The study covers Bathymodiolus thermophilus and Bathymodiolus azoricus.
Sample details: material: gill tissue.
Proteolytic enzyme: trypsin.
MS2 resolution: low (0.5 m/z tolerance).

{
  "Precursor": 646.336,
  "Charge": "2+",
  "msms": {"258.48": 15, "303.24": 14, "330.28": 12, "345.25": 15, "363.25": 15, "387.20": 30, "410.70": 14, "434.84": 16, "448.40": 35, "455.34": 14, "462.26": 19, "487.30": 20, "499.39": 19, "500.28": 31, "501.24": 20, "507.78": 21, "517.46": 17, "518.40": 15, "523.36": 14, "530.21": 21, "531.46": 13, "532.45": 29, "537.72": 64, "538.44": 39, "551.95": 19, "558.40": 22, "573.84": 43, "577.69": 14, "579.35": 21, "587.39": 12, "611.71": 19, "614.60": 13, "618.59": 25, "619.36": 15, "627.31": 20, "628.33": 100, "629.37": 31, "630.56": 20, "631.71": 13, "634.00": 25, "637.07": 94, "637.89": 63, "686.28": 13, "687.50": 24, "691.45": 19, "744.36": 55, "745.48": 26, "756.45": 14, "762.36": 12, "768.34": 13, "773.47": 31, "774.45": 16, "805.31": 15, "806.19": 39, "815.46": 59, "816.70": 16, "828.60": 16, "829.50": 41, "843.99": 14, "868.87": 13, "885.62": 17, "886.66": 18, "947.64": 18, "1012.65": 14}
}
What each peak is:
  303.24 y2 +QR
  487.30 y4 +AI
  558.40 y5 +A
  687.50 y6 +E
  744.36 y7 +G
  815.46 y8 +A
  532.45 y10^2+ +TF
  330.28 b3 +LDT
  805.31 b8
  530.21 b5-H2O
  587.39 b6-H2O
  637.07 prec-H2O^2+
  745.48 y7 iso1
Best hit: LDTFAGEAAIQR - 99%
Modifications: none | Chemical formula: C56H90N16O19 | Calculated monoisotopic mass: 1290.6568 Da | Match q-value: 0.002 | Neutral mass: 1290.657 Da